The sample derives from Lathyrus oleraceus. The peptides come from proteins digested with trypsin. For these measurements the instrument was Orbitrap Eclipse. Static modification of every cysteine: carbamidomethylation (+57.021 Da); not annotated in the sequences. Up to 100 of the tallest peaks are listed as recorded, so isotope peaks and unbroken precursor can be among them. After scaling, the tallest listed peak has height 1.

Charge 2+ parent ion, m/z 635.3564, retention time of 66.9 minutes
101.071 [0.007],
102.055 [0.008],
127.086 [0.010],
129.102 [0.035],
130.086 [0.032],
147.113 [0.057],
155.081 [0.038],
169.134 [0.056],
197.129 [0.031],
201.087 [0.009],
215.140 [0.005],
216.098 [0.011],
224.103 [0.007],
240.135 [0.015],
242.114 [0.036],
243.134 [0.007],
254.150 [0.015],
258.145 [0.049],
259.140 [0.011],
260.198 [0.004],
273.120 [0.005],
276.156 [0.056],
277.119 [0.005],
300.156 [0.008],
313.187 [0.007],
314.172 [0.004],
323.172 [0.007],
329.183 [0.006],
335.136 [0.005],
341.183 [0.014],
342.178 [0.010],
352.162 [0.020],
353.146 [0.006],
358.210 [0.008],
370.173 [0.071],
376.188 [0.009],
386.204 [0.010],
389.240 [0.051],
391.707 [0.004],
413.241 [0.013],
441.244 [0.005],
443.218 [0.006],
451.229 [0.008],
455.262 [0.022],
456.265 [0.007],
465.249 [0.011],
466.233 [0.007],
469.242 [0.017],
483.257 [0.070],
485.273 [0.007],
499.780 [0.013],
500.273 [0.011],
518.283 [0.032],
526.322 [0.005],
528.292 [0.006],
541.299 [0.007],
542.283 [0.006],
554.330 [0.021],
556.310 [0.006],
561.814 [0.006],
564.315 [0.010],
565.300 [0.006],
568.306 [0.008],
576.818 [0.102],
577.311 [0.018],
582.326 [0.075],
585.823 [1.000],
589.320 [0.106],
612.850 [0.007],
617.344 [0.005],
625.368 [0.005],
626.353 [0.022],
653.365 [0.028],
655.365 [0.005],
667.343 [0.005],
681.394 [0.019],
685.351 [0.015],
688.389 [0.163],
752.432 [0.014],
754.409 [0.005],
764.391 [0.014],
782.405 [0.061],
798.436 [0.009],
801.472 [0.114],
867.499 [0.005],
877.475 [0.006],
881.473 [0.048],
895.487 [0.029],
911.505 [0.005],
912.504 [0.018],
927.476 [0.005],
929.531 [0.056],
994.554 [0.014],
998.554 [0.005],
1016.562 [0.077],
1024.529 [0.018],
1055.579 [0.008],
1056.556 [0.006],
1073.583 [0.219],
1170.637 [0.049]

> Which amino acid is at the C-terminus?
K, that is, lysine.

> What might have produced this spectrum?
VPGSQIVAEIEK - 99%

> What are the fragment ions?
m/z 101.071: imm. Q
m/z 102.055: imm. E
m/z 127.086: int. PG-28
m/z 129.102: y1-18
m/z 130.086: y1-17
m/z 147.113: y1
m/z 155.081: int. PG
m/z 169.134: a2
m/z 197.129: b2
m/z 201.087: int. AE
m/z 215.140: int. EI-28
m/z 216.098: int. SQ
m/z 224.103: int. PGS-18
m/z 242.114: int. PGS
m/z 243.134: int. EI
m/z 254.150: b3
m/z 258.145: y2-18
m/z 273.120: int. GSQ
m/z 276.156: y2
m/z 300.156: int. VAE
m/z 313.187: a4
m/z 314.172: int. AEI
m/z 323.172: b4-18
m/z 329.183: int. SQI
m/z 341.183: b4
m/z 370.173: int. PGSQ
m/z 386.204: int. GSQI
m/z 389.240: y3
m/z 413.241: int. IVAE
m/z 441.244: a5
m/z 443.218: int. AEIE
m/z 451.229: b5-18
m/z 469.242: b5
m/z 483.257: int. PGSQI
m/z 499.780: y9-18(2+)
m/z 500.273: y4-18
m/z 518.283: y4
m/z 528.292: y10-18(2+)
m/z 554.330: a6
m/z 564.315: b6-18
m/z 565.300: b6-17
m/z 576.818: y11-18(2+)
m/z 577.311: y11-17(2+)
m/z 582.326: b6
m/z 585.823: y11(2+)
m/z 589.320: y5
m/z 626.353: precursor-18(2+)
m/z 681.394: b7
m/z 688.389: y6
m/z 752.432: b8
m/z 801.472: y7
m/z 881.473: b9
m/z 912.504: y8-17
m/z 929.531: y8
m/z 994.554: b10
m/z 998.554: y9-18
m/z 1016.562: y9
m/z 1055.579: y10-18
m/z 1056.556: y10-17
m/z 1073.583: y10
m/z 1170.637: y11

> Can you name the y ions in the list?
y1, y2, y3, y4, y5, y6, y7, y8, y9, y10 and y11.

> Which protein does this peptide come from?
Acetyl-coenzyme A carboxylase carboxyl transferase subunit alpha, chloroplastic (ACCA, Q41008, Pisum sativum), residues 518 to 529; the same sequence is also encoded elsewhere (other genes: 1).

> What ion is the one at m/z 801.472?
The peak at m/z 801.472 comes from y7, that is, the last 7 residues (IVAEIEK), charge 1+.